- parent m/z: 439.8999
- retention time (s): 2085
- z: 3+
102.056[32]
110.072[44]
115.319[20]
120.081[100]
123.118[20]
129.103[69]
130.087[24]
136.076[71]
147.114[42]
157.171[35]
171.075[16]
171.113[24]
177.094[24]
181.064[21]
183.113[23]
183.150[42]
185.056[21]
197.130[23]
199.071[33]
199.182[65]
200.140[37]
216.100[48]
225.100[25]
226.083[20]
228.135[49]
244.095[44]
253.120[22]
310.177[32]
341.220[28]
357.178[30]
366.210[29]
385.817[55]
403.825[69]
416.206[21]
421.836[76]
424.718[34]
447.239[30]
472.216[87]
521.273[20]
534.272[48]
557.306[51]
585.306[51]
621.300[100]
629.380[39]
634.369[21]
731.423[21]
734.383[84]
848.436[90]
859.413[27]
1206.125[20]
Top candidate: NELINLSSHYK (prob. 0.99)
PTMs: none | Molecular formula: C58H92N16O19 | Error: +4.1 ppm | Species: Saccharomyces cerevisiae | Observed mass: 1316.678 Da
Annotated peaks:
ion	m/z
y5	621.300
y7	848.436
y6	734.383
imm. Y	136.076
y1-18	129.103
y4	534.272
a2	216.100
b2	244.095
imm. H	110.072
y1	147.114
y7^2	424.718
y2	310.177
imm. E	102.056
y3	447.239
b3	357.178
internal LIN	341.220
y1-17	130.087
y7-17^2	416.206
b2-18	226.083

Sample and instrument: Biological source: Saccharomyces cerevisiae. Recorded for this sample: material: mitochondria; genotype: wild type; method: Orbitrap Exploris 480, DDA positive mode. The digest was prepared with trypsin. Spectra were acquired by HCD fragmentation.